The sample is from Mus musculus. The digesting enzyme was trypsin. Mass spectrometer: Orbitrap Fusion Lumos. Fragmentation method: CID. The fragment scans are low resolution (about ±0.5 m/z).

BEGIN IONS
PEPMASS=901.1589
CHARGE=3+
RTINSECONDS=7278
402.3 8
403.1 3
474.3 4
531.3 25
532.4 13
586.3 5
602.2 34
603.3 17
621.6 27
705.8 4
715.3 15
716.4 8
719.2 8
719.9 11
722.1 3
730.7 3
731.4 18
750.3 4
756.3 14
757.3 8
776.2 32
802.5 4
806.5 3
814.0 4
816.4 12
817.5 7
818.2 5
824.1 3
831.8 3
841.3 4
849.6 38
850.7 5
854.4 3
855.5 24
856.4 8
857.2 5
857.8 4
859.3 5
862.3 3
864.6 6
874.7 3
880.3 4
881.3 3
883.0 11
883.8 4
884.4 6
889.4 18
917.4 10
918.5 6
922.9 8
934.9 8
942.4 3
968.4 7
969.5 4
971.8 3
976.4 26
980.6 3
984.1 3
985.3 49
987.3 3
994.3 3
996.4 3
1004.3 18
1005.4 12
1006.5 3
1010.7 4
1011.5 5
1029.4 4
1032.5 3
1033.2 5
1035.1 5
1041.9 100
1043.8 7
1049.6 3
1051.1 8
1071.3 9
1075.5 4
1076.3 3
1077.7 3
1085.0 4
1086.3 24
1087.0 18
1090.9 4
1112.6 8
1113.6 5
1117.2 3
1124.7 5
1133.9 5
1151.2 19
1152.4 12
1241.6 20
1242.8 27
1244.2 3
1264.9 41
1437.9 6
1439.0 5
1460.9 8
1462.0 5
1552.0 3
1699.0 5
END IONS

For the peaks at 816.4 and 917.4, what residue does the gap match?
Delta = 101.0; match: threonine (T) (residue mass 101.0).

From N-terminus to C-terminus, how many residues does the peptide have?
22 residues.

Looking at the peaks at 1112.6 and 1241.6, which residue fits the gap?
Delta = 129.0; match: glutamate (E) (residue mass 129.0).

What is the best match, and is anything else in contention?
{"[TMT6plex]-DQIGIVEQEPVLFSTTIAENIR": "almost certain, 99%"}

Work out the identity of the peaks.
- 402.3: y(3)
- 531.3: y(4)
- 602.2: y(5)
- 715.3: y(6)
- 816.4: y(7)
- 917.4: y(8)
- 1004.3: y(9)
- 1460.9: y(13)
- 731.4: y(13)++
- 586.3: b(3)
- 756.3: b(5)
- 855.5: b(6)
- 1112.6: b(8)
- 1241.6: b(9)
- 1437.9: b(11)
- 719.2: b(11)++
- 776.2: b(12)++
- 849.6: b(13)++
- 1086.3: b(18)++
- 985.3: b(16)-H2O++
- 1041.9: b(17)-H2O++
- 403.1: y(3) isotope
- 603.3: y(5) isotope
- 716.4: y(6) isotope
- 757.3: b(5) isotope
- 817.5: y(7) isotope
- 856.4: b(6) isotope
- 918.5: y(8) isotope
- 1005.4: y(9) isotope
- 1113.6: b(8) isotope
- 1439.0: b(11) isotope
- 1462.0: y(13) isotope